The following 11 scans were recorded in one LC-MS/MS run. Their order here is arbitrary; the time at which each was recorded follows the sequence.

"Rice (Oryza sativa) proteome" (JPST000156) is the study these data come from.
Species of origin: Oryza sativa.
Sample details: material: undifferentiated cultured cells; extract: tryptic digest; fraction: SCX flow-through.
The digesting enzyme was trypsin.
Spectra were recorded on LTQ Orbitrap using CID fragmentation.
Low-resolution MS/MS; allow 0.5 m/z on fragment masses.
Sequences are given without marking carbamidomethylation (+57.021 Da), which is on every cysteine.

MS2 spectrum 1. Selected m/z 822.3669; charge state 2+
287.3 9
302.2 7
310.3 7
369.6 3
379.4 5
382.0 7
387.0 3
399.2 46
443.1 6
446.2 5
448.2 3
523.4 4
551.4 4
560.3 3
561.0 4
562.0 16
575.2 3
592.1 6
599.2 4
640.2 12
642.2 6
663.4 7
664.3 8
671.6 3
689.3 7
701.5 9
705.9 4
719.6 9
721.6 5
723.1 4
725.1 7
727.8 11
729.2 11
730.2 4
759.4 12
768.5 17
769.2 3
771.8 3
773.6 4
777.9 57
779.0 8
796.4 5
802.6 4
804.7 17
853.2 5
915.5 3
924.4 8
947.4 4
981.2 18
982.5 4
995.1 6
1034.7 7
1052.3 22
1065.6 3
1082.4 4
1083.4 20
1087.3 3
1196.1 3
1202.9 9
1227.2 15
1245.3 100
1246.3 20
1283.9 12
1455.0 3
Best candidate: NM[+15.9949]CGIATCASYPIVA
Confidence: 99%
Fragment ions:
287.3 9 ?
302.2 7 y3
310.3 7 ?
369.6 3 ?
379.4 5 ?
382.0 7 ?
387.0 3 ?
399.2 46 y4
443.1 6 ?
446.2 5 ?
448.2 3 ?
523.4 4 ?
551.4 4 ?
560.3 3 ?
561.0 4 ?
562.0 16 y5
575.2 3 b5-NH3
592.1 6 b5
599.2 4 ?
640.2 12 ?
642.2 6 ?
663.4 7 ?
664.3 8 ?
671.6 3 ?
689.3 7 ?
701.5 9 ?
705.9 4 ?
719.6 9 ?
721.6 5 ?
723.1 4 ?
725.1 7 ?
727.8 11 ?
729.2 11 ?
730.2 4 ?
759.4 12 ?
768.5 17 ?
769.2 3 ?
771.8 3 ?
773.6 4 ?
777.9 57 ?
779.0 8 ?
796.4 5 ?
802.6 4 ?
804.7 17 ?
853.2 5 ?
915.5 3 ?
924.4 8 b8
947.4 4 ?
981.2 18 y9
982.5 4 ?
995.1 6 b9
1034.7 7 ?
1052.3 22 y10
1065.6 3 ?
1082.4 4 b10
1083.4 20 ?
1087.3 3 ?
1196.1 3 ?
1202.9 9 ?
1227.2 15 b11-H2O
1245.3 100 b11
1246.3 20 b11 iso1
1283.9 12 ?
1455.0 3 ?
Eluted at 43.8 min

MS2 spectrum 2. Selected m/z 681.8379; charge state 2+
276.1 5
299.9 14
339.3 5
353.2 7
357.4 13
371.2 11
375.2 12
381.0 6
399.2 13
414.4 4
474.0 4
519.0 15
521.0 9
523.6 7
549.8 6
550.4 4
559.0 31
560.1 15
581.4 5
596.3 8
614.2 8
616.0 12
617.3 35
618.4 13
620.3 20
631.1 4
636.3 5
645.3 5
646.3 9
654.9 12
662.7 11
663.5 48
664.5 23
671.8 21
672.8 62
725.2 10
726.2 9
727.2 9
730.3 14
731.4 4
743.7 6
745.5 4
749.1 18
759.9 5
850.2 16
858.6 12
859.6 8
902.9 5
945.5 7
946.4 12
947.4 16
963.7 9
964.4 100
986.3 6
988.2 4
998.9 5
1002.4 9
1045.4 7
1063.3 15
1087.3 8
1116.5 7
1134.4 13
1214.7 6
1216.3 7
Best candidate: LDAVNTECLAEK
Confidence: 90%
Fragment ions:
276.1 5 y2
299.9 14 b3
339.3 5 ?
353.2 7 ?
357.4 13 ?
371.2 11 a4
375.2 12 y6++
381.0 6 b4-H2O
399.2 13 b4
414.4 4 ?
474.0 4 ?
519.0 15 ?
521.0 9 ?
523.6 7 ?
549.8 6 ?
550.4 4 ?
559.0 31 ?
560.1 15 ?
581.4 5 ?
596.3 8 ?
614.2 8 b6
616.0 12 ?
617.3 35 ?
618.4 13 ?
620.3 20 y5
631.1 4 ?
636.3 5 ?
645.3 5 ?
646.3 9 ?
654.9 12 ?
662.7 11 ?
663.5 48 ?
664.5 23 ?
671.8 21 ?
672.8 62 parent-H2O++
725.2 10 b7-H2O
726.2 9 ?
727.2 9 ?
730.3 14 ?
731.4 4 ?
743.7 6 ?
745.5 4 ?
749.1 18 y6
759.9 5 ?
850.2 16 y7
858.6 12 ?
859.6 8 ?
902.9 5 ?
945.5 7 ?
946.4 12 ?
947.4 16 ?
963.7 9 ?
964.4 100 y8
986.3 6 ?
988.2 4 a9
998.9 5 ?
1002.4 9 ?
1045.4 7 y9-H2O
1063.3 15 y9
1087.3 8 b10
1116.5 7 y10-H2O
1134.4 13 y10
1214.7 6 ?
1216.3 7 b11
Eluted at 31.6 min

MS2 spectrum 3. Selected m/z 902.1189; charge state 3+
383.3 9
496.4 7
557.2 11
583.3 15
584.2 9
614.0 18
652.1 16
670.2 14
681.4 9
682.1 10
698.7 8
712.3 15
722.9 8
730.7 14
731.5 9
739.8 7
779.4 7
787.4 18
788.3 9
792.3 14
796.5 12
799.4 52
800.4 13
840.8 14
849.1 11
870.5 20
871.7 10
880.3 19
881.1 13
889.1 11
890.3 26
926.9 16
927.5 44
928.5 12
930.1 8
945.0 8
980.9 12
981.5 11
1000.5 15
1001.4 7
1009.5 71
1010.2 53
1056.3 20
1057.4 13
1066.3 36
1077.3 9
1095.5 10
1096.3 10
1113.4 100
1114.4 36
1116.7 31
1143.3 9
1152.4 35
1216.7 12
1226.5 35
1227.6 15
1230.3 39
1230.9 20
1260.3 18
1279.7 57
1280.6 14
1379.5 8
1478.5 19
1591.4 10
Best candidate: ANSEATLGTYKGDAVLGEGASESLHVK
Confidence: 99%
Fragment ions:
383.3 9 y3
496.4 7 y4
557.2 11 b6-NH3 or y11++
583.3 15 y5
584.2 9 ?
614.0 18 y12++
652.1 16 ?
670.2 14 b7-NH3
681.4 9 b14-H2O++
682.1 10 ?
698.7 8 y14++
712.3 15 y6
722.9 8 ?
730.7 14 ?
731.5 9 ?
739.8 7 b15++
779.4 7 ?
787.4 18 b16-H2O++
788.3 9 ?
792.3 14 ?
796.5 12 b16++
799.4 52 y7
800.4 13 y7 iso1
840.8 14 ?
849.1 11 y17++
870.5 20 y8
871.7 10 ?
880.3 19 ?
881.1 13 ?
889.1 11 ?
890.3 26 ?
926.9 16 ?
927.5 44 y9
928.5 12 y9 iso1
930.1 8 ?
945.0 8 ?
980.9 12 y19++
981.5 11 ?
1000.5 15 ?
1001.4 7 ?
1009.5 71 y20++
1010.2 53 ?
1056.3 20 y10
1057.4 13 y10 iso1
1066.3 36 y21++
1077.3 9 ?
1095.5 10 y11-H2O
1096.3 10 ?
1113.4 100 y11
1114.4 36 y11 iso1
1116.7 31 y22++
1143.3 9 y23-H2O++
1152.4 35 y23++
1216.7 12 y24++
1226.5 35 y12
1227.6 15 y12 iso1
1230.3 39 b25++
1230.9 20 ?
1260.3 18 y25++
1279.7 57 b26++
1280.6 14 ?
1379.5 8 b14
1478.5 19 b15
1591.4 10 ?
Eluted at 39.3 min

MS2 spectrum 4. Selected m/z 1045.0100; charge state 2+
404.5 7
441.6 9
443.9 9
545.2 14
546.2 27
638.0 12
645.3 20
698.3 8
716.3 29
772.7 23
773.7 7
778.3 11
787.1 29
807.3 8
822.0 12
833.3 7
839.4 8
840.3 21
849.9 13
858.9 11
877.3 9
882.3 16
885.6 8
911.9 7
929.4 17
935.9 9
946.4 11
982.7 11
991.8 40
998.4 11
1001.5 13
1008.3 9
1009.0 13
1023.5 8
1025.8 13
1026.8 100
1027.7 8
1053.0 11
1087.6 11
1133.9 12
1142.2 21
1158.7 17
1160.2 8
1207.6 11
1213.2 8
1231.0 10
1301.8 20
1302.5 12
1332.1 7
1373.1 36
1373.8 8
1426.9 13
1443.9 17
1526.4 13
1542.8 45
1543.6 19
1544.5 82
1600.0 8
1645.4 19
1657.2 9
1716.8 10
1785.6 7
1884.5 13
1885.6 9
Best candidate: [+42.0106]-SATAATPDSSASAAAAAVGGEVGK
Confidence: 99%
Fragment ions:
404.5 7 ?
441.6 9 ?
443.9 9 b5
545.2 14 b6
546.2 27 y6
638.0 12 ?
645.3 20 y7
698.3 8 y8-H2O
716.3 29 y8
772.7 23 y18++
773.7 7 ?
778.3 11 ?
787.1 29 y9
807.3 8 ?
822.0 12 ?
833.3 7 ?
839.4 8 ?
840.3 21 y10-H2O
849.9 13 ?
858.9 11 y20++
877.3 9 ?
882.3 16 ?
885.6 8 ?
911.9 7 ?
929.4 17 y11
935.9 9 ?
946.4 11 ?
982.7 11 ?
991.8 40 ?
998.4 11 ?
1001.5 13 ?
1008.3 9 ?
1009.0 13 ?
1023.5 8 ?
1025.8 13 ?
1026.8 100 ?
1027.7 8 ?
1053.0 11 ?
1087.6 11 y13
1133.9 12 ?
1142.2 21 ?
1158.7 17 y14
1160.2 8 b13
1207.6 11 ?
1213.2 8 b14-H2O
1231.0 10 ?
1301.8 20 ?
1302.5 12 b15
1332.1 7 ?
1373.1 36 ?
1373.8 8 ?
1426.9 13 ?
1443.9 17 ?
1526.4 13 ?
1542.8 45 ?
1543.6 19 b18
1544.5 82 y18
1600.0 8 ?
1645.4 19 ?
1657.2 9 ?
1716.8 10 y20
1785.6 7 ?
1884.5 13 ?
1885.6 9 ?
Eluted at 43.9 min

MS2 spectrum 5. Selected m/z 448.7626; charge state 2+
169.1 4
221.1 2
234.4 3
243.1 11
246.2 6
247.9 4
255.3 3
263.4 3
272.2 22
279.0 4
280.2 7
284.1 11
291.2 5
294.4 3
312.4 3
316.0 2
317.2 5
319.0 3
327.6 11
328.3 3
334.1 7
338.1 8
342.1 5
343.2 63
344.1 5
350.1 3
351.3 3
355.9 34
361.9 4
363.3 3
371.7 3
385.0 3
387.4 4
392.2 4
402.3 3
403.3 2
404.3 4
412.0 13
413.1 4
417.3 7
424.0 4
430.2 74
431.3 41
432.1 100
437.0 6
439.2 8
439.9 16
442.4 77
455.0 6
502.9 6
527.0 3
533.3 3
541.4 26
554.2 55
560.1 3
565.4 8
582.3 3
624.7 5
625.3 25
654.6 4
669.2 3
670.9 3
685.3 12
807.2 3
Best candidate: [+42.0106]-AEIVVAPR
Confidence: 99%
Fragment ions:
169.1 4 ?
221.1 2 ?
234.4 3 ?
243.1 11 b2
246.2 6 ?
247.9 4 ?
255.3 3 ?
263.4 3 ?
272.2 22 y2
279.0 4 ?
280.2 7 ?
284.1 11 ?
291.2 5 ?
294.4 3 ?
312.4 3 ?
316.0 2 ?
317.2 5 ?
319.0 3 ?
327.6 11 y6++
328.3 3 ?
334.1 7 ?
338.1 8 b3-H2O
342.1 5 ?
343.2 63 y3
344.1 5 ?
350.1 3 ?
351.3 3 ?
355.9 34 b3
361.9 4 ?
363.3 3 ?
371.7 3 ?
385.0 3 ?
387.4 4 ?
392.2 4 ?
402.3 3 ?
403.3 2 ?
404.3 4 ?
412.0 13 ?
413.1 4 ?
417.3 7 ?
424.0 4 ?
430.2 74 ?
431.3 41 ?
432.1 100 ?
437.0 6 ?
439.2 8 ?
439.9 16 parent-H2O++
442.4 77 y4
455.0 6 ?
502.9 6 ?
527.0 3 ?
533.3 3 ?
541.4 26 y5
554.2 55 b5
560.1 3 ?
565.4 8 ?
582.3 3 ?
624.7 5 ?
625.3 25 b6
654.6 4 ?
669.2 3 ?
670.9 3 ?
685.3 12 ?
807.2 3 ?
Eluted at 38.2 min

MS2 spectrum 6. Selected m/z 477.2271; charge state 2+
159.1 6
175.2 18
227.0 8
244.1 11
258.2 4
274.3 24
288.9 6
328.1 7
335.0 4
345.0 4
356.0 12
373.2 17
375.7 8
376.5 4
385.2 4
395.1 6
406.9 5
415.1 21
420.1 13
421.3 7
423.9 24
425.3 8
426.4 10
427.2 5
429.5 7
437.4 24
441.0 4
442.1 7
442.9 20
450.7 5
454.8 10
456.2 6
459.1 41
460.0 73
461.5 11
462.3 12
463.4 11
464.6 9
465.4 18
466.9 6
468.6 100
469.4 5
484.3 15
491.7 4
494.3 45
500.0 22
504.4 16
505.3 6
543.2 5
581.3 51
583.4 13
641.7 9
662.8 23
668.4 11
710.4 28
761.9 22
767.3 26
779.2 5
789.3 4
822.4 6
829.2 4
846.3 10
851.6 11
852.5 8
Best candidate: WGESGYVR
Confidence: 99%
Fragment ions:
159.1 6 ?
175.2 18 y1
227.0 8 ?
244.1 11 b2
258.2 4 ?
274.3 24 y2
288.9 6 ?
328.1 7 ?
335.0 4 ?
345.0 4 ?
356.0 12 y6++
373.2 17 b3
375.7 8 ?
376.5 4 ?
385.2 4 ?
395.1 6 ?
406.9 5 ?
415.1 21 ?
420.1 13 ?
421.3 7 ?
423.9 24 ?
425.3 8 ?
426.4 10 ?
427.2 5 ?
429.5 7 ?
437.4 24 y3
441.0 4 ?
442.1 7 b4-H2O
442.9 20 ?
450.7 5 ?
454.8 10 ?
456.2 6 ?
459.1 41 ?
460.0 73 b4
461.5 11 ?
462.3 12 ?
463.4 11 ?
464.6 9 ?
465.4 18 ?
466.9 6 ?
468.6 100 parent-H2O++
469.4 5 ?
484.3 15 ?
491.7 4 ?
494.3 45 y4
500.0 22 ?
504.4 16 ?
505.3 6 ?
543.2 5 ?
581.3 51 y5
583.4 13 ?
641.7 9 ?
662.8 23 ?
668.4 11 ?
710.4 28 y6
761.9 22 ?
767.3 26 y7
779.2 5 b7
789.3 4 ?
822.4 6 ?
829.2 4 ?
846.3 10 ?
851.6 11 ?
852.5 8 ?
Eluted at 28.8 min

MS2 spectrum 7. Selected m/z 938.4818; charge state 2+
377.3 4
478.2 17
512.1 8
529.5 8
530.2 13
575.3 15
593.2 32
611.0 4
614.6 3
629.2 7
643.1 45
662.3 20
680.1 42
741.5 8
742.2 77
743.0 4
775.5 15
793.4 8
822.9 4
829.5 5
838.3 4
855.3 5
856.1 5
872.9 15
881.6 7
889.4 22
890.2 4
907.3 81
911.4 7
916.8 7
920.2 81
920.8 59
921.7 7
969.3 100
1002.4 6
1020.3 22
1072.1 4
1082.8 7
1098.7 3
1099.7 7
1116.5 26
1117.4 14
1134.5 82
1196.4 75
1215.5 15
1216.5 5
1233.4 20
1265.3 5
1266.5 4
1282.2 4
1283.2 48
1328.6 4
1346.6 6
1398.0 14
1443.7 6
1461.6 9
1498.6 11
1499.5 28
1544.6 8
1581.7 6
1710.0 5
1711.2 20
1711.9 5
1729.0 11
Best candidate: [+42.0106]-ASLTDLVNLNLSDTTEK
Confidence: 99%
Fragment ions:
377.3 4 ?
478.2 17 y4
512.1 8 b5-H2O
529.5 8 ?
530.2 13 b5
575.3 15 ?
593.2 32 y5
611.0 4 ?
614.6 3 ?
629.2 7 ?
643.1 45 b6
662.3 20 ?
680.1 42 y6
741.5 8 ?
742.2 77 b7
743.0 4 b7 iso1
775.5 15 ?
793.4 8 y7
822.9 4 ?
829.5 5 ?
838.3 4 ?
855.3 5 ?
856.1 5 ?
872.9 15 y16-H2O++
881.6 7 ?
889.4 22 ?
890.2 4 ?
907.3 81 y8
911.4 7 ?
916.8 7 ?
920.2 81 ?
920.8 59 ?
921.7 7 ?
969.3 100 b9
1002.4 6 y9-H2O
1020.3 22 y9
1072.1 4 ?
1082.8 7 ?
1098.7 3 ?
1099.7 7 ?
1116.5 26 ?
1117.4 14 ?
1134.5 82 y10
1196.4 75 b11
1215.5 15 y11-H2O
1216.5 5 y11-H2O iso1
1233.4 20 y11
1265.3 5 ?
1266.5 4 ?
1282.2 4 ?
1283.2 48 ?
1328.6 4 y12-H2O
1346.6 6 y12
1398.0 14 ?
1443.7 6 y13-H2O
1461.6 9 y13
1498.6 11 ?
1499.5 28 b14
1544.6 8 y14-H2O
1581.7 6 ?
1710.0 5 ?
1711.2 20 ?
1711.9 5 ?
1729.0 11 ?
Eluted at 66.5 min

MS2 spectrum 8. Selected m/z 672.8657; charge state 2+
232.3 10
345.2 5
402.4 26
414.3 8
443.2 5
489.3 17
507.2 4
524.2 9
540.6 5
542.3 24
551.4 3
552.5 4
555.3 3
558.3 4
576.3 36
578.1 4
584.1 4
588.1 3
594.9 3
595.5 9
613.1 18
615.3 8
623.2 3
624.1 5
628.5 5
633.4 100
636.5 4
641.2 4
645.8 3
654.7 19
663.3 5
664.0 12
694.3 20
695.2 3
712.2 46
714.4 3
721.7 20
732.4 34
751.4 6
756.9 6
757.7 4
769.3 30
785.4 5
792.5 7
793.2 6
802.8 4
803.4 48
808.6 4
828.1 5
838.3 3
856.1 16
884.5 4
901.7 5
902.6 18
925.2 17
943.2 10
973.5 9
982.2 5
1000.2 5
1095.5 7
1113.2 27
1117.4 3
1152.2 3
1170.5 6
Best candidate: ATAQAVAVGSSGLGR
Confidence: 99%
Fragment ions:
232.3 10 y2
345.2 5 y3
402.4 26 y4 or y9++
414.3 8 ?
443.2 5 b5
489.3 17 y5
507.2 4 ?
524.2 9 b6-H2O
540.6 5 ?
542.3 24 b6
551.4 3 y12++
552.5 4 ?
555.3 3 ?
558.3 4 y6-H2O
576.3 36 y6
578.1 4 ?
584.1 4 ?
588.1 3 ?
594.9 3 ?
595.5 9 b7-H2O
613.1 18 b7
615.3 8 y7-H2O
623.2 3 ?
624.1 5 ?
628.5 5 ?
633.4 100 y7
636.5 4 ?
641.2 4 ?
645.8 3 ?
654.7 19 ?
663.3 5 ?
664.0 12 parent-H2O++
694.3 20 b8-H2O
695.2 3 b8-H2O iso1
712.2 46 b8
714.4 3 y8-H2O
721.7 20 ?
732.4 34 y8
751.4 6 b9-H2O
756.9 6 ?
757.7 4 ?
769.3 30 b9
785.4 5 y9-H2O
792.5 7 ?
793.2 6 ?
802.8 4 ?
803.4 48 y9
808.6 4 ?
828.1 5 ?
838.3 3 b10-H2O
856.1 16 ?
884.5 4 y10-H2O
901.7 5 ?
902.6 18 y10
925.2 17 ?
943.2 10 ?
973.5 9 y11
982.2 5 ?
1000.2 5 ?
1095.5 7 b13-H2O
1113.2 27 ?
1117.4 3 ?
1152.2 3 ?
1170.5 6 b14
Eluted at 28.3 min

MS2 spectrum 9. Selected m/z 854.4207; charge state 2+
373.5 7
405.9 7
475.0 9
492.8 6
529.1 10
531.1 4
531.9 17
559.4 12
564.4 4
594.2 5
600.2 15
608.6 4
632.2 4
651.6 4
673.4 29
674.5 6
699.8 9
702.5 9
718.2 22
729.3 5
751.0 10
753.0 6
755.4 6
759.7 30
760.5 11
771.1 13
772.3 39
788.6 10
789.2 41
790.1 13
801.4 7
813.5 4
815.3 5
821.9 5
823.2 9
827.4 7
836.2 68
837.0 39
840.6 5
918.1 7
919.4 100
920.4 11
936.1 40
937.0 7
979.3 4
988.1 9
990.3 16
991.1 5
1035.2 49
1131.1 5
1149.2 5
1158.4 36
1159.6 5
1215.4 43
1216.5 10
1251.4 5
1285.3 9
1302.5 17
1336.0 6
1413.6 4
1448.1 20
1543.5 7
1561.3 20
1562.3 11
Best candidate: [+42.0106]-M[+15.9949]DTSGPAAFVNGEILK
Confidence: 99%
Fragment ions:
373.5 7 ?
405.9 7 b3
475.0 9 b4-H2O
492.8 6 b4
529.1 10 ?
531.1 4 y10++
531.9 17 b5-H2O
559.4 12 y5
564.4 4 ?
594.2 5 ?
600.2 15 ?
608.6 4 ?
632.2 4 ?
651.6 4 y13++
673.4 29 y6
674.5 6 y6 iso1
699.8 9 ?
702.5 9 y14++
718.2 22 b7
729.3 5 ?
751.0 10 y15-H2O++
753.0 6 ?
755.4 6 y7-NH3
759.7 30 y15++
760.5 11 ?
771.1 13 b8-H2O
772.3 39 y7
788.6 10 ?
789.2 41 b8
790.1 13 b8 iso1
801.4 7 ?
813.5 4 ?
815.3 5 ?
821.9 5 ?
823.2 9 ?
827.4 7 ?
836.2 68 ?
837.0 39 ?
840.6 5 ?
918.1 7 b9-H2O
919.4 100 y8
920.4 11 y8 iso1
936.1 40 b9
937.0 7 b9 iso1
979.3 4 ?
988.1 9 ?
990.3 16 y9
991.1 5 y9 iso1
1035.2 49 b10
1131.1 5 ?
1149.2 5 b11
1158.4 36 y11
1159.6 5 y11 iso1
1215.4 43 y12
1216.5 10 y12 iso1
1251.4 5 ?
1285.3 9 y13-NH3
1302.5 17 y13
1336.0 6 ?
1413.6 4 ?
1448.1 20 ?
1543.5 7 b15-H2O
1561.3 20 b15
1562.3 11 b15 iso1
Eluted at 54.6 min

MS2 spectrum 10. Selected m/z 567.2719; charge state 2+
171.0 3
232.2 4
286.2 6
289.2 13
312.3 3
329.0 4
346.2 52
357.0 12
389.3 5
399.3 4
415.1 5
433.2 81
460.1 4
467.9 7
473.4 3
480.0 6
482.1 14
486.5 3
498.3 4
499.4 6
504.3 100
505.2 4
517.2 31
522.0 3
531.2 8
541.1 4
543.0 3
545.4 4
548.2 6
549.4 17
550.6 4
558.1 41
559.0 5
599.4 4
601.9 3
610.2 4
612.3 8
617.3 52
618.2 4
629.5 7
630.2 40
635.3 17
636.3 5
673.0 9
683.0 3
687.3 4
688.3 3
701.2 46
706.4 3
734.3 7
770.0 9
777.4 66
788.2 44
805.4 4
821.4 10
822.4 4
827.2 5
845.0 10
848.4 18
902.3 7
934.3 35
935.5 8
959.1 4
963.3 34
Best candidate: GIDACIASGGGR
Confidence: 99%
Fragment ions:
171.0 3 b2
232.2 4 y2
286.2 6 b3
289.2 13 y3
312.3 3 ?
329.0 4 ?
346.2 52 y4
357.0 12 b4
389.3 5 ?
399.3 4 ?
415.1 5 y5-H2O
433.2 81 y5
460.1 4 ?
467.9 7 ?
473.4 3 ?
480.0 6 ?
482.1 14 y10++
486.5 3 ?
498.3 4 ?
499.4 6 ?
504.3 100 y6
505.2 4 y6 iso1
517.2 31 b5
522.0 3 ?
531.2 8 ?
541.1 4 ?
543.0 3 ?
545.4 4 ?
548.2 6 ?
549.4 17 ?
550.6 4 ?
558.1 41 parent-H2O++
559.0 5 ?
599.4 4 y7-H2O
601.9 3 ?
610.2 4 ?
612.3 8 b6-H2O
617.3 52 y7
618.2 4 y7 iso1
629.5 7 ?
630.2 40 b6
635.3 17 ?
636.3 5 ?
673.0 9 ?
683.0 3 ?
687.3 4 ?
688.3 3 ?
701.2 46 b7
706.4 3 ?
734.3 7 ?
770.0 9 ?
777.4 66 y8
788.2 44 b8
805.4 4 ?
821.4 10 ?
822.4 4 ?
827.2 5 ?
845.0 10 ?
848.4 18 y9
902.3 7 b10
934.3 35 ?
935.5 8 ?
959.1 4 ?
963.3 34 y10
Eluted at 27.1 min

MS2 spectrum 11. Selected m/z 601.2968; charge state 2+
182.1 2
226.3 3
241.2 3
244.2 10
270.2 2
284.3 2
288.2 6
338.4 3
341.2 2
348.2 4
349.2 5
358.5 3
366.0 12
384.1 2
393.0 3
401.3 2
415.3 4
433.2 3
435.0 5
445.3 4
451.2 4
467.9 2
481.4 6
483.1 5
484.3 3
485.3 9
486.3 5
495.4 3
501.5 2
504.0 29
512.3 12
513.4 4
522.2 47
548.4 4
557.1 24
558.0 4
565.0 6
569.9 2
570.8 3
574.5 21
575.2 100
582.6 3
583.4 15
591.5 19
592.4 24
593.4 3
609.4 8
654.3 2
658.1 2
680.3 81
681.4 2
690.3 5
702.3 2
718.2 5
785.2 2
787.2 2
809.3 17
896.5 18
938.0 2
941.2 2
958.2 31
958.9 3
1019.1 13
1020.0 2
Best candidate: ASFSEAPPGNPK
Confidence: 99%
Fragment ions:
182.1 2 ?
226.3 3 ?
241.2 3 ?
244.2 10 y2
270.2 2 ?
284.3 2 ?
288.2 6 b3-H2O
338.4 3 ?
341.2 2 ?
348.2 4 ?
349.2 5 ?
358.5 3 ?
366.0 12 ?
384.1 2 ?
393.0 3 b4
401.3 2 ?
415.3 4 y4
433.2 3 ?
435.0 5 ?
445.3 4 ?
451.2 4 ?
467.9 2 ?
481.4 6 ?
483.1 5 ?
484.3 3 ?
485.3 9 ?
486.3 5 ?
495.4 3 ?
501.5 2 ?
504.0 29 ?
512.3 12 y5
513.4 4 y5 iso1
522.2 47 b5
548.4 4 ?
557.1 24 ?
558.0 4 ?
565.0 6 ?
569.9 2 ?
570.8 3 ?
574.5 21 ?
575.2 100 b6-H2O
582.6 3 ?
583.4 15 ?
591.5 19 ?
592.4 24 parent-H2O++
593.4 3 ?
609.4 8 y6
654.3 2 ?
658.1 2 ?
680.3 81 y7
681.4 2 y7 iso1
690.3 5 b7
702.3 2 ?
718.2 5 ?
785.2 2 ?
787.2 2 ?
809.3 17 y8
896.5 18 y9
938.0 2 ?
941.2 2 ?
958.2 31 b10
958.9 3 ?
1019.1 13 ?
1020.0 2 ?
Eluted at 24.1 min